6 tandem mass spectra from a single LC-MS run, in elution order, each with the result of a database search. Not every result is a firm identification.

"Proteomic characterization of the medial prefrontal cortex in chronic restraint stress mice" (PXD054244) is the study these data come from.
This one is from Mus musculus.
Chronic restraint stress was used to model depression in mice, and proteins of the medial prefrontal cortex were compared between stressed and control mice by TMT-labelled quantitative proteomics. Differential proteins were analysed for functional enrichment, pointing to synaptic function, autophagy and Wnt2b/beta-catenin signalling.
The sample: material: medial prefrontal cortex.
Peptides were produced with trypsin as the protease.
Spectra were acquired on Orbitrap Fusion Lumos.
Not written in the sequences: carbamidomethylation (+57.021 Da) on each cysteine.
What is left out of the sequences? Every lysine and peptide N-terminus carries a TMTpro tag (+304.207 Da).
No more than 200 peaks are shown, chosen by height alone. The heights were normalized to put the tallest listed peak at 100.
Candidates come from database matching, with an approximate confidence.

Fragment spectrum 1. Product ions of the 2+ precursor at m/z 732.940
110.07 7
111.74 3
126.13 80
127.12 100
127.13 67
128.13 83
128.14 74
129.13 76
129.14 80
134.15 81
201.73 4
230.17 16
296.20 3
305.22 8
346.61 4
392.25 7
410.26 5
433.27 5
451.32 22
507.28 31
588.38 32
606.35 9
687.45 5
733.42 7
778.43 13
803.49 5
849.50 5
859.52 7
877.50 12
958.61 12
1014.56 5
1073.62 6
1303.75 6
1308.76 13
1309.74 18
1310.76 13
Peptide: SDLTRHK
How sure: doubtful, 30%
Annotation: 127.12 reporter | 128.13 reporter | 134.15 reporter | 126.13 reporter | 129.14 reporter | 129.13 reporter | 128.14 reporter | 127.13 reporter | 588.38 y2 | 507.28 b2 | 451.32 y1 | 958.61 y5 | 877.50 b5 | 305.22 cleaved tag | 110.07 immonium H | 392.25 b1 | 1073.62 y6 | 1014.56 b6

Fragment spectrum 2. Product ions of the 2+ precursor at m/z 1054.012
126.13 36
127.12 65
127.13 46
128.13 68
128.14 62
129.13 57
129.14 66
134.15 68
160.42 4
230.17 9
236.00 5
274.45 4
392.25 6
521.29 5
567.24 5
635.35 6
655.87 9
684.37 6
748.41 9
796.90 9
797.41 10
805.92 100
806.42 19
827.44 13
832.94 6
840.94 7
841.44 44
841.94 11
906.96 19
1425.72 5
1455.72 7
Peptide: unassigned

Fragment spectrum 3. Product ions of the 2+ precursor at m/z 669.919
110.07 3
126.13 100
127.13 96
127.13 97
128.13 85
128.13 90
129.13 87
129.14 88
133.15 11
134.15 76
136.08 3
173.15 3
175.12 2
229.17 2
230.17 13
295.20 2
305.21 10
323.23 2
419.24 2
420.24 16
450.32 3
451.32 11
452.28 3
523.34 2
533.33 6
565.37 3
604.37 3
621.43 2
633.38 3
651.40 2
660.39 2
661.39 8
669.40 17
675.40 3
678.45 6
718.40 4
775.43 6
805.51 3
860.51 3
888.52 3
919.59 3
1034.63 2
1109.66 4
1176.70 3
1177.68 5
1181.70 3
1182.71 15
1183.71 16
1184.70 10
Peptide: DLQGGIK
How sure: leaning, 80%
Annotation: 126.13 reporter | 127.13 reporter | 127.13 reporter | 128.13 reporter | 129.14 reporter | 129.13 reporter | 128.13 reporter | 134.15 reporter | 420.24 b1 | 133.15 reporter | 451.32 y1 | 305.21 cleaved tag | 661.39 b3 | 533.33 b2 | 775.43 b5 | 678.45 y4 | 718.40 b4 | 919.59 y6 | 888.52 b6 | 860.51 a6 | 621.43 y3

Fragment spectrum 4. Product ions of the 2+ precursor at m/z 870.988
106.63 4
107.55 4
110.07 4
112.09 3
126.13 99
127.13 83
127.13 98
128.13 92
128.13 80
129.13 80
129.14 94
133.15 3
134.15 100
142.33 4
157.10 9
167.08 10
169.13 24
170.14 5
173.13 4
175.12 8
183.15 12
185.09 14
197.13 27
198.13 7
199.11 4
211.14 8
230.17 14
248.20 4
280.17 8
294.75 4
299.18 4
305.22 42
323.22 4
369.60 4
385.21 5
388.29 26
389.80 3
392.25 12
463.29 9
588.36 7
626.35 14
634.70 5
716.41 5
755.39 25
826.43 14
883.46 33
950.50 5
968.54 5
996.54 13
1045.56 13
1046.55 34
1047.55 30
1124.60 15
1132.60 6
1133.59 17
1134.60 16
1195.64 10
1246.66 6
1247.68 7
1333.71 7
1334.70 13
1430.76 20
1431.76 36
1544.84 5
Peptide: unknown

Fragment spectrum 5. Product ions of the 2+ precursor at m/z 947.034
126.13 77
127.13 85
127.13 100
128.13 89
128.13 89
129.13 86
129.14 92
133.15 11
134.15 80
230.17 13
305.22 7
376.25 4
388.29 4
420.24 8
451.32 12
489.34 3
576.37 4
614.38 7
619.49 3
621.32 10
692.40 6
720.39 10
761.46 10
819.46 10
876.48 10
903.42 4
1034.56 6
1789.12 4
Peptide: TRAAGDQQFYK
How sure: fairly confident, 85%
Chemical formula: C72[13C]14H135N19[15N]4O24
Calculated monoisotopic mass: 1892.0401 Da
Annotation: 127.13 reporter | 129.14 reporter | 128.13 reporter | 128.13 reporter | 129.13 reporter | 127.13 reporter | 134.15 reporter | 126.13 reporter | 451.32 y1 | 133.15 reporter | 876.48 b6 | 761.46 b5 | 614.38 y2 | 305.22 cleaved tag

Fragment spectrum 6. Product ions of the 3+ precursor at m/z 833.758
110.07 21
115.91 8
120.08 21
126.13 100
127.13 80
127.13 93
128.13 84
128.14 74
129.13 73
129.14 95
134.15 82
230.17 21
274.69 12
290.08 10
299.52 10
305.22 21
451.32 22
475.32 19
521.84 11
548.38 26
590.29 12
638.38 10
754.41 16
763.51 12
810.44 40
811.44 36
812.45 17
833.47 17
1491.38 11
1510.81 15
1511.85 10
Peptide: not identified